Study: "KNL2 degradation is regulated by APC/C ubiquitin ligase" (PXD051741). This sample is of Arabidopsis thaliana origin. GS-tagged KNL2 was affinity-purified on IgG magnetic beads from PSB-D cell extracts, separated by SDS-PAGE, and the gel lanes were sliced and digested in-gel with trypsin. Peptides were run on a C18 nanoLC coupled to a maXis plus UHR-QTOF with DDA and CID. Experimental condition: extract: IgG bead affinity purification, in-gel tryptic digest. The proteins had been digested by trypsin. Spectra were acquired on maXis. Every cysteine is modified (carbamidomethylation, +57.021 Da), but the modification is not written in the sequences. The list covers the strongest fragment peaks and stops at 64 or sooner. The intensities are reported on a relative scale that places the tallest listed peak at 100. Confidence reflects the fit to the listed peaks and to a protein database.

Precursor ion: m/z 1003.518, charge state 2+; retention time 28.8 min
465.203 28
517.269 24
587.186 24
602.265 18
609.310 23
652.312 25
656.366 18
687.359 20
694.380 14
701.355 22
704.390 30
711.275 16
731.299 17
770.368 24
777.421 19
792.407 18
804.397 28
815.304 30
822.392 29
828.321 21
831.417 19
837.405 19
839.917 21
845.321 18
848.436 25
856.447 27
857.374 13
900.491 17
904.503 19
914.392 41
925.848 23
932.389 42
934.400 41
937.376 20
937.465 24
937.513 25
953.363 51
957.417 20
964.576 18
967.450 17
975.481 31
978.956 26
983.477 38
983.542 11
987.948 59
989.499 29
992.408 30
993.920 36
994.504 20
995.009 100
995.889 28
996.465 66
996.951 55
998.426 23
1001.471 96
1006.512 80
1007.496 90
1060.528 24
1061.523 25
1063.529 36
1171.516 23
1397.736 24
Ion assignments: 517.269 -> y4, 609.310 -> b6, 837.405 -> b8, 994.504 -> parent-H2O++, 995.009 -> parent-NH3++, 1397.736 -> y12
Peptide call: EAGITHEVLNAKPENVER (60%)
Neutral mass: 2005.021 Da